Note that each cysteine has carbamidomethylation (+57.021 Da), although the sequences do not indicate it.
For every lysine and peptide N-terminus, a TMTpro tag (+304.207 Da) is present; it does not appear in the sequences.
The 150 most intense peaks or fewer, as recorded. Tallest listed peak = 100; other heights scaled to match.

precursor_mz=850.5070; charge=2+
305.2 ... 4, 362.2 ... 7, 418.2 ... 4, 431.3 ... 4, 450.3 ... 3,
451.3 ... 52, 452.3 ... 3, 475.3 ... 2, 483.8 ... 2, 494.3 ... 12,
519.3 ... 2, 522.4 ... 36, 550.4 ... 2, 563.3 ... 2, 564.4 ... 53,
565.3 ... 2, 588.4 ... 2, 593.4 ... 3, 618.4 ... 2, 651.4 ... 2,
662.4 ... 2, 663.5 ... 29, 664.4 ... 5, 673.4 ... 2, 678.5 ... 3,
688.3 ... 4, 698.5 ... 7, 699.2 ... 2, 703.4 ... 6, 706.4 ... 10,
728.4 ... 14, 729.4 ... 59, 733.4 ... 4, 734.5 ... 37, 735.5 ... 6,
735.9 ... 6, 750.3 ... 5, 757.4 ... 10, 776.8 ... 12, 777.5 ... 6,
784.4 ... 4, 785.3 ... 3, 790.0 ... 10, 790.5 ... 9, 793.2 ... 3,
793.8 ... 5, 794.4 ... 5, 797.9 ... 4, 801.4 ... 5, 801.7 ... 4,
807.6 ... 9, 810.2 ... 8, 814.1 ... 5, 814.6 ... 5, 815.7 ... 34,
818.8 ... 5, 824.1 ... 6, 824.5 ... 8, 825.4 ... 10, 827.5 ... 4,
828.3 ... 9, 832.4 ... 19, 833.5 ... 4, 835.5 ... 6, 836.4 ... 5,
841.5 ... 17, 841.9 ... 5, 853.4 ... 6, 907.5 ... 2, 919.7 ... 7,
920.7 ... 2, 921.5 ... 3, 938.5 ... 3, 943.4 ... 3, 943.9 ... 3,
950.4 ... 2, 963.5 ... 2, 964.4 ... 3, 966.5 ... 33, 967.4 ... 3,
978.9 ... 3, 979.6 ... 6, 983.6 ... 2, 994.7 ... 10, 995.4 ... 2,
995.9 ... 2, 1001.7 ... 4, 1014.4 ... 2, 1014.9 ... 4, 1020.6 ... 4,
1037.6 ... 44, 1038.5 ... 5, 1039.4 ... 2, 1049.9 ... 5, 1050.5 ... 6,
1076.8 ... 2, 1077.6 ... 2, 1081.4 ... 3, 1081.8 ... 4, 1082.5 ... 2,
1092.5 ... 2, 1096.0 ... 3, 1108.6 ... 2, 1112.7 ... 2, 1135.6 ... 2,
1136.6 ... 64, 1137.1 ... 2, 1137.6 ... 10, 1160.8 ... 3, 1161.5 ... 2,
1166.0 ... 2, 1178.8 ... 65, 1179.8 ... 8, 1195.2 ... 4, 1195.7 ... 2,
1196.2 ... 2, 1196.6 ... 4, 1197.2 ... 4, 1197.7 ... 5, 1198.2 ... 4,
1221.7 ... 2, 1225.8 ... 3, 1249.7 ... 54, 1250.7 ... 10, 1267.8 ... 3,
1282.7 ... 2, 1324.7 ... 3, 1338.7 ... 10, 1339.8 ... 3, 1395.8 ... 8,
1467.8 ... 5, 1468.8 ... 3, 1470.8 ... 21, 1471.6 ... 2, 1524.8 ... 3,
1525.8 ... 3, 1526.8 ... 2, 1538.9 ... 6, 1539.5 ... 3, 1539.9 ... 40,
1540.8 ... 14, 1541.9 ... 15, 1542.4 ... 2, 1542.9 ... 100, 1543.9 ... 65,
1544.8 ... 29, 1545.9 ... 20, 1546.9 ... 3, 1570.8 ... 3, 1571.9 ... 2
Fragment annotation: 451.3 is y1 | 564.4 is y2 | 663.5 is y3 | 734.5 is y4 | 994.7 is y6 | 1178.8 is y8 | 1338.7 is y9 | 362.2 is b1 | 522.4 is b2 | 706.4 is b4 | 853.4 is b5 | 966.5 is b6 | 1037.6 is b7 | 1136.6 is b8 | 1249.7 is b9 | 1160.8 is y8-H2O | 688.3 is b4-H2O | 835.5 is b5-H2O | 494.3 is a2 | 825.4 is a5 | 841.5 is prec-H2O^2 | 452.3 is y1 iso1 | 565.3 is y2 iso1 | 664.4 is y3 iso1 | 735.5 is y4 iso1 | 967.4 is b6 iso1 | 1038.5 is b7 iso1 | 1179.8 is y8 iso1 | 1250.7 is b9 iso1 | 1339.8 is y9 iso1
Candidates, best first:
1. GCPSFLAVLK (99%)
Mods: only the fixed ones | Chemical formula: C66[13C]14H132N14[15N]4O19S | Theoretical neutral mass: 1698.9988 Da | Precursor mass error: +0.4 ppm | Explained intensity: 42% | Bond coverage: 8 of 9 | Protein: L-fuco-beta-pyranose dehydrogenase (KY5_4944c, A0A291QEB7) | Position in protein: 380-389 | Observed mass: 1698.999 Da | Stretches of unproven order: P3-S4

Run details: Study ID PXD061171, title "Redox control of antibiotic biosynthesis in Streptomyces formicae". Biological source: Streptomyces formicae. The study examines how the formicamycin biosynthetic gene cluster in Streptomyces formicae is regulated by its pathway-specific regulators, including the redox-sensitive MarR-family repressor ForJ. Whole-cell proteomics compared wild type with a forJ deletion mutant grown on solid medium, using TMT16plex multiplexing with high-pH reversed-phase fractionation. Experimental condition: material: whole-cell biomass; medium: SFM agar; time: 5 days growth. Protease: trypsin. Spectra were recorded on Orbitrap Eclipse using CID fragmentation. Low-resolution MS/MS; allow 0.5 m/z on fragment masses.